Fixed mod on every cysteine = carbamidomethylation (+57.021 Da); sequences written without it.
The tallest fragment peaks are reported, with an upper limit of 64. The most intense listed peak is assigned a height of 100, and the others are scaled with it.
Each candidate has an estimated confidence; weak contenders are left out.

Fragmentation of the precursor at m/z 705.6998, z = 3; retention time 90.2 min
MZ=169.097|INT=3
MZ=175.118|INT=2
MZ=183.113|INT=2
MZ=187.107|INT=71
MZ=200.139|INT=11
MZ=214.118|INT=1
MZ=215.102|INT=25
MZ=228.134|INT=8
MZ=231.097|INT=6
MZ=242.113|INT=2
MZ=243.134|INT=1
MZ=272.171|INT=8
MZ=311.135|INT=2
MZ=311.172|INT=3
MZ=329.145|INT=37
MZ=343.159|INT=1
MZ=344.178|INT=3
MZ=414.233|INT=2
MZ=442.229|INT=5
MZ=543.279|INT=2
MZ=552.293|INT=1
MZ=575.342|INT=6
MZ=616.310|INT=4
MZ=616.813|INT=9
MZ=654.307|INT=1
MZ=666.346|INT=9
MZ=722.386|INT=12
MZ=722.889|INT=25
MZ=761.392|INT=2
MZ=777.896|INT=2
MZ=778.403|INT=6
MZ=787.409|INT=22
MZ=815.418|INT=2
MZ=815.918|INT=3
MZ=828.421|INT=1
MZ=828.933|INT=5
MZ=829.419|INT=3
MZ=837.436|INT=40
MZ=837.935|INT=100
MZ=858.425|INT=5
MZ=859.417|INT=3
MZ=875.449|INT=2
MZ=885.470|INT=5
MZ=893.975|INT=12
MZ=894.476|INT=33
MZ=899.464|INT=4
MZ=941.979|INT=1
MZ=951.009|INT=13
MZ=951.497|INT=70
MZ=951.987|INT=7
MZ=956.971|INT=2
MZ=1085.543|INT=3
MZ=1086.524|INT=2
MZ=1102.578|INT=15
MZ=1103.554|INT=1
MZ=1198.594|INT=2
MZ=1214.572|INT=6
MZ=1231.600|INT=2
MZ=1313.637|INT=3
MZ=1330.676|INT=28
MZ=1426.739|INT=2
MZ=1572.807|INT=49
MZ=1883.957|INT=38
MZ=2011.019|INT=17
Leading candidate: DVNLTEIVENINGEFRPR, 99%
Chemical formula: C91H147N27O31 | Theoretical neutral mass: 2114.0756 Da | Intensity explained: 56% | Protein match: Cyanovirin-N domain-containing protein (SMACR_00708, A0A8S8ZT63) | Taxon: Sordaria macrospora | Neutral mass: 2114.078 Da | Order taken from the database: D1-V2, N10-I11, N12-E14, F15-R16
Peak assignments:
- y1, 175.118
- y2, 272.171
- y4, 575.342
- y7, 875.449
- y9, 1102.578
- y10, 1231.600
- y10++, 616.310
- y11, 1330.676
- y12++, 722.386
- y13, 1572.807
- y14++, 837.436
- y15++, 893.975
- y16++, 951.009
- b2, 215.102
- b3, 329.145
- b4, 442.229
- b5, 543.279
- y5-NH3++, 344.178
- y7-NH3, 858.425
- y9-NH3, 1085.543
- y12-NH3, 1426.739
- y13-H2O++, 777.896
- y13-NH3++, 778.403
- y14-H2O++, 828.421
- y15-NH3++, 885.470
- y16-NH3, 1883.957
- y16-H2O++, 941.979
- b3-H2O, 311.135
- b6-H2O, 654.307
- a2, 187.107
- a4, 414.233
- int NL-CO, 200.139
- int VN, 214.118
- int NL, 228.134
- int TE, 231.097
- int EI, 243.134
- int VEN, 343.159

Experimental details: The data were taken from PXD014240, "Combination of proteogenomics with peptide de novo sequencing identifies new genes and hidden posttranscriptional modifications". The biological material was derived from Sordaria macrospora. The sample: strain: R19027 (wild type); genotype: wild type; genome: PRJNA391581; material: mycelium; time: 7 days; medium: BMM liquid medium; method: trypsin digestion, pH 8. The digest was prepared with trypsin.